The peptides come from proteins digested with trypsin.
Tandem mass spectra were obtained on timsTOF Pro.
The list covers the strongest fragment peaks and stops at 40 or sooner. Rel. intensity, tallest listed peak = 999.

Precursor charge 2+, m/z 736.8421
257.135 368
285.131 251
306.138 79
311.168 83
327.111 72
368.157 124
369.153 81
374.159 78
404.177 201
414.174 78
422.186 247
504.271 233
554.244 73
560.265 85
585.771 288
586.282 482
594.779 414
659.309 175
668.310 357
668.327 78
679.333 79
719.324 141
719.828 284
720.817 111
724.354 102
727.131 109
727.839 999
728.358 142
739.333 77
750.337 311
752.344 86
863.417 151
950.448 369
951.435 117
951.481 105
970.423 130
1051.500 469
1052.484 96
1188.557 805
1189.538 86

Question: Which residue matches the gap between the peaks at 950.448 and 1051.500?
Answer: Here the gap is 101.052, a match for threonine (T) with its residue mass of 101.048.

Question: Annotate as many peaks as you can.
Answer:
504.271 → y4
750.337 → y6 +MD
863.417 → y7 +I
950.448 → y8 +S
1051.500 → y9 +T
1188.557 → y10 +H
594.779 → y10^2
668.310 → y11^2 +F
285.131 → b2 +HF
422.186 → b3 +H
374.159 → y3-NH3
585.771 → y10-H2O^2
659.309 → y11-H2O^2
404.177 → b3-H2O
257.135 → a2
727.839 → precursor-H2O^2

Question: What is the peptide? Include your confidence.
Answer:
  HFHTSIMDLSER 99%